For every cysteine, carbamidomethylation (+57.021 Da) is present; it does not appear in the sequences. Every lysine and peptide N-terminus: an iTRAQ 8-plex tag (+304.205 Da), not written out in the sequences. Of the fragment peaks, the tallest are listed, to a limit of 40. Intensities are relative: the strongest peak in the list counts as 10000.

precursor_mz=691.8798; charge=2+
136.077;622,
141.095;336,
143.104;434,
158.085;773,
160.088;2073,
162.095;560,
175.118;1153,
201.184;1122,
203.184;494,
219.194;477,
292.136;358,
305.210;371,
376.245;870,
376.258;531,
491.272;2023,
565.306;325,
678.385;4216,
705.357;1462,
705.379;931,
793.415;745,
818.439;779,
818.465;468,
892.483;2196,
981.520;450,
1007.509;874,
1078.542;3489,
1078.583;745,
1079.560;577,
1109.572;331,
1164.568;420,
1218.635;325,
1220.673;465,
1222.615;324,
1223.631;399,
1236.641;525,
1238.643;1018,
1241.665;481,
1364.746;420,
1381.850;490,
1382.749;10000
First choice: ADVDLYQVR
ID confidence: very strong, 99%
Also possible: none in contention
Modifications: only the fixed ones
Formula: C54[13C]7H99N16[15N]O19
Monoisotopic mass: 1381.7508 Da
Mass error: -4.2 ppm
Matched intensity: 58%
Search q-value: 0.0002
Residues the ladder does not order: none
Identified fragments:
136.077;622 <Y immonium>,
141.095;336 <unknown>,
143.104;434 <unknown>,
158.085;773 <unknown>,
160.088;2073 <unknown>,
162.095;560 <unknown>,
175.118;1153 <y_1>,
201.184;1122 <unknown>,
203.184;494 <unknown>,
219.194;477 <unknown>,
292.136;358 <unknown>,
305.210;371 <whole tag>,
376.245;870 <b_1>,
376.258;531 <unknown>,
491.272;2023 <b_2>,
565.306;325 <y_4>,
678.385;4216 <y_5>,
705.357;1462 <unknown>,
705.379;931 <b_4>,
793.415;745 <y_6>,
818.439;779 <b_5>,
818.465;468 <unknown>,
892.483;2196 <y_7>,
981.520;450 <b_6>,
1007.509;874 <y_8>,
1078.542;3489 <unknown>,
1078.583;745 <unknown>,
1079.560;577 <unknown>,
1109.572;331 <b_7>,
1164.568;420 <unknown>,
1218.635;325 <unknown>,
1220.673;465 <unknown>,
1222.615;324 <unknown>,
1223.631;399 <unknown>,
1236.641;525 <unknown>,
1238.643;1018 <unknown>,
1241.665;481 <unknown>,
1364.746;420 <unknown>,
1381.850;490 <unknown>,
1382.749;10000 <precursor>

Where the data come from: In terms of species, the sample is from Mus musculus. The peptides come from proteins digested with trypsin. Spectra were acquired on TripleTOF 5600.